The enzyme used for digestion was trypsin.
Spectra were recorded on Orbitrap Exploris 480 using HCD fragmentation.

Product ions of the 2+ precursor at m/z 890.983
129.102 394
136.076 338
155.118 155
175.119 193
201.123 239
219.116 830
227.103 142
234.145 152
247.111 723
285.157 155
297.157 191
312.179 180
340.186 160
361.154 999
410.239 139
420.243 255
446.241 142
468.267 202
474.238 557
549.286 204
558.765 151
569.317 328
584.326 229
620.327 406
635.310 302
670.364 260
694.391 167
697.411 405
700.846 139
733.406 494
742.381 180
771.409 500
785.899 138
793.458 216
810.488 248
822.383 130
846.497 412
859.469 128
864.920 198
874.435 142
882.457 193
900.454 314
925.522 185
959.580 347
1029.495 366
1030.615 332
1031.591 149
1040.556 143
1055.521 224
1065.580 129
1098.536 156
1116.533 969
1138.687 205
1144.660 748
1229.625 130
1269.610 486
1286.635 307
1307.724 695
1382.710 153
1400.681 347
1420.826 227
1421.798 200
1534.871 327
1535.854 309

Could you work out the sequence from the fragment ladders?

The precursor's neutral mass is 1779.951 Da, given m/z 890.983 and charge 2+.

y series, read from the C-terminus, starting from water plus a proton (19.018):
y2 234.145: +215.127 = possibly K + S
y(n) 420.243: +186.098 = possibly W, or S + V
y(n) 549.286: +129.043 = E
y(n) 620.327: +71.041 = A
y(n) 733.406: +113.079 = L/I
y(n) 846.497: +113.091 = L/I
y(n) 959.580: +113.083 = L/I
y(n) 1030.615: +71.035 = A
y(n) 1144.660: +114.045 = N
y(n) 1307.724: +163.064 = Y
Going from the last y ion to the whole peptide (MH+): 473.23 = an unresolved gap

b-ion ladder, read starting at the N-terminus, from a single proton (1.007):
b2 247.111: +246.104 = possibly M(+15.99) + V
b3 361.154: +114.043 = N
b4 474.238: +113.084 = L/I
b(n) 822.383: +348.145 = an unresolved gap

These steps get as far as [246.104]NLYNALLLAE[186.098][215.127], leaving the gaps open. Mass does not tell L from I, so L stands for either.

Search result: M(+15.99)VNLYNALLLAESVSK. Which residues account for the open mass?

Gap 246.104 -> M(+15.99)V (246.104)
Gap 186.098 -> SV (186.100)
Gap 215.127 -> SK (215.127)
Peptide mass: 1779.944 Da (calculated).

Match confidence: 99%
Peak identities: 361.15 (b3); 219.12 (a2); 1144.66 (y11); 247.11 (b2); 1307.72 (y12); 474.24 (b4); 733.41 (y7); 846.50 (y8); 620.33 (y6); 129.10 (y1-H2O); 959.58 (y9); 136.08 (imm(Y)); 1030.62 (y10); 420.24 (y4); 549.29 (y5); 882.46 (prec-NH3 2+); 297.16 (b3-CH4SO); 234.15 (y2); 446.24 (a4); 410.24 (b4-CH4SO); 822.38 (b7)